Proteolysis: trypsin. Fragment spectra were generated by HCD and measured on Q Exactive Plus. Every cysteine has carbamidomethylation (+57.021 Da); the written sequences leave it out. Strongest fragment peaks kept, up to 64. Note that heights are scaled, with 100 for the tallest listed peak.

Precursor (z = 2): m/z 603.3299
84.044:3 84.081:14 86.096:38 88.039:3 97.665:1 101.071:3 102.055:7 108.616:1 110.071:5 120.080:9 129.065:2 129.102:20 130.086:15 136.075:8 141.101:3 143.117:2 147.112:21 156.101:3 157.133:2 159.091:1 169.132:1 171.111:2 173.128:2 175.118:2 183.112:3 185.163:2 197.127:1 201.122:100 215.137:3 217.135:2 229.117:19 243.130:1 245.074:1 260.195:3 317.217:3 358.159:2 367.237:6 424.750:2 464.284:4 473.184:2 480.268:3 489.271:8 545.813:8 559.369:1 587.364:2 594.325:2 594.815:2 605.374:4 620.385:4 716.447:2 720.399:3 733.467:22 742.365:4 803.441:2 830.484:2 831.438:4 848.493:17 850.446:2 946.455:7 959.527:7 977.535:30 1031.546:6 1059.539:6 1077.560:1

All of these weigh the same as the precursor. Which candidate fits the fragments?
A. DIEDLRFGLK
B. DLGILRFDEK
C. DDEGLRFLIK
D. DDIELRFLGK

A; DIEDLRFGLK. b and y ion matches: 18 for A, 6 for B, 5 for C and 10 for D.

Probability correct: 99%
Interpreted peaks: imm E-H2O at 84.044, imm K-NH3 at 84.081, imm L/I at 86.096, a1+ at 88.039, imm E at 102.055, imm F at 120.080, y1-H2O+ at 129.102, y1-NH3+ at 130.086, GL-CO internal at 143.117, y1+ at 147.112, GL internal at 171.111, a2+ at 201.122, IE-CO internal at 215.137, b2+ at 229.117, IE internal at 243.130, ED internal at 245.074, y2+ at 260.195, y3+ at 317.217, b3+ at 358.159, y6++ at 367.237, y7++ at 424.750, y4+ at 464.284, b4+ at 473.184, y8-H2O++ at 480.268, y8++ at 489.271, y9++ at 545.813, prec-H2O++ at 594.325, prec-NH3++ at 594.815, y5+ at 620.385, y6-NH3+ at 716.447, y6+ at 733.467, b6+ at 742.365, y7-H2O+ at 830.484, y7+ at 848.493, b8+ at 946.455, y8-H2O+ at 959.527, y8+ at 977.535, a9+ at 1031.546, b9+ at 1059.539